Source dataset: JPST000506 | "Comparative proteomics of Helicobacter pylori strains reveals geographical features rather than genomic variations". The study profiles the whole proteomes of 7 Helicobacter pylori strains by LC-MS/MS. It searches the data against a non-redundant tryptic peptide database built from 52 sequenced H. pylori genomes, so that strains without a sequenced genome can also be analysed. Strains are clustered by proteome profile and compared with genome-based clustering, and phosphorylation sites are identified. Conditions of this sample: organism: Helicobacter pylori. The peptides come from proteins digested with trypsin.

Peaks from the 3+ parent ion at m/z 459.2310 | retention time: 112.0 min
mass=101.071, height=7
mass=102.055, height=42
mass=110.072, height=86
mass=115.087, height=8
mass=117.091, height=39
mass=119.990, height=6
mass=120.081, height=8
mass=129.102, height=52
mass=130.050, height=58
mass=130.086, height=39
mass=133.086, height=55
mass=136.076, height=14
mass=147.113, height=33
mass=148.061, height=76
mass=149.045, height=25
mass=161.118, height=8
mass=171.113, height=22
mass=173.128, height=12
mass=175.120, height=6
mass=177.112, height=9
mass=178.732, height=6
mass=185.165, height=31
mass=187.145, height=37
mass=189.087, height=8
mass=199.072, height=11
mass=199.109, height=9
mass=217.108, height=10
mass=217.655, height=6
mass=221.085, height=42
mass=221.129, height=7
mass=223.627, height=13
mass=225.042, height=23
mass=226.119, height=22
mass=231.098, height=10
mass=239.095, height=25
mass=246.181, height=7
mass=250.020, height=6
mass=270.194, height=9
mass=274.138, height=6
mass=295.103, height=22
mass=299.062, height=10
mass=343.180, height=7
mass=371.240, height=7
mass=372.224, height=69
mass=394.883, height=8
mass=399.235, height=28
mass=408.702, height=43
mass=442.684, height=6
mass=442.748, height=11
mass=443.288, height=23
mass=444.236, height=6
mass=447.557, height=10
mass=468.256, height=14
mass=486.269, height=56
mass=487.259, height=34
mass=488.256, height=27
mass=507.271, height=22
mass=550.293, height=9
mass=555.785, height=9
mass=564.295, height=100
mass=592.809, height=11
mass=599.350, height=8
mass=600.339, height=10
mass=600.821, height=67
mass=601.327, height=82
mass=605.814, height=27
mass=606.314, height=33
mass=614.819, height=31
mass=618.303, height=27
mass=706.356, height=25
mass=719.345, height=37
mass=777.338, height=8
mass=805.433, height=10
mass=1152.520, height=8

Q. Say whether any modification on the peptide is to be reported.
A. No, there is none to report.

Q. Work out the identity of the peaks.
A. {"y1": 148.061, "y6": 777.338, "b2": 270.194, "b3": 399.235, "b4": 486.269, "b5": 599.350, "b7^2+": 442.748, "b8^2+": 507.271, "b9^2+": 564.295, "b10^2+": 614.819, "y1-H2O": 130.050, "y2-H2O": 231.098, "b4-H2O": 468.256, "b9-NH3^2+": 555.785, "b10-H2O^2+": 605.814, "b10-NH3^2+": 606.314, "a3": 371.240, "immonium E": 102.055}

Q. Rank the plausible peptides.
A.
1. RLESLERENTE (almost certain, 99%)

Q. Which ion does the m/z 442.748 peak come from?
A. m/z 442.748 = b7^2+; the first 7 residues (RLESLER), charge 2+.